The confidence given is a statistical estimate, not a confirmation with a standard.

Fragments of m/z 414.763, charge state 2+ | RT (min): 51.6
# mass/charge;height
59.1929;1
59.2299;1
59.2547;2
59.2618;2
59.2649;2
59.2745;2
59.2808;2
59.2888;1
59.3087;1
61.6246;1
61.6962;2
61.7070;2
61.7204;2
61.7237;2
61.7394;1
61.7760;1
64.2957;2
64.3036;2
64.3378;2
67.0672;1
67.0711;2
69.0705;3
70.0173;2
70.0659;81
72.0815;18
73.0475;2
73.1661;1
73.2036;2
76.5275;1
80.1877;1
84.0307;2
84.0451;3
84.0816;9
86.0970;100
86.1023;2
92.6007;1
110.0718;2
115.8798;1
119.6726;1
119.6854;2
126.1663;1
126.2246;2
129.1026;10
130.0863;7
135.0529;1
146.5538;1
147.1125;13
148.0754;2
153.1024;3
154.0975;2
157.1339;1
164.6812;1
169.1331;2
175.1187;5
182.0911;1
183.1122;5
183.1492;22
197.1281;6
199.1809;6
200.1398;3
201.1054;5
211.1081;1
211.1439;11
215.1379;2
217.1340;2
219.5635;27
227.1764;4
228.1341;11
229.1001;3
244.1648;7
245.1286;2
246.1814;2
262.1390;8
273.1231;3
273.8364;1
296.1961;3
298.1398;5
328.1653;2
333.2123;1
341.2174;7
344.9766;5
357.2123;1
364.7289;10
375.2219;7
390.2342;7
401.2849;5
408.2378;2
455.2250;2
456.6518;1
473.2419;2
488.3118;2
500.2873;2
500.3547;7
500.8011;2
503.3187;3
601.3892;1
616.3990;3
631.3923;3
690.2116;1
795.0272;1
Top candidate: INLLLDK (tentative); or INLIIDK (tentative)
Mass alone cannot separate the I and L versions.
Observed mass: 827.511 Da
Matched peaks, assuming the first:
147.1125	y1
262.1390	y2
375.2219	y3
488.3118	y4
601.3892	y5
228.1341	b2
341.2174	b3
129.1026	y1-H2O
130.0863	y1-NH3
357.2123	y3-H2O
211.1081	b2-NH3
200.1398	a2
84.0816	Imm-K-NH3
86.0970	Imm-L/I

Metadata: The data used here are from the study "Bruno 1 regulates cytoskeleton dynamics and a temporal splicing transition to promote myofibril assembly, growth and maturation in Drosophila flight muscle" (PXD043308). Species: Drosophila melanogaster. The digest was prepared with trypsin. Precursors were fragmented using HCD; instrument: Q Exactive HF.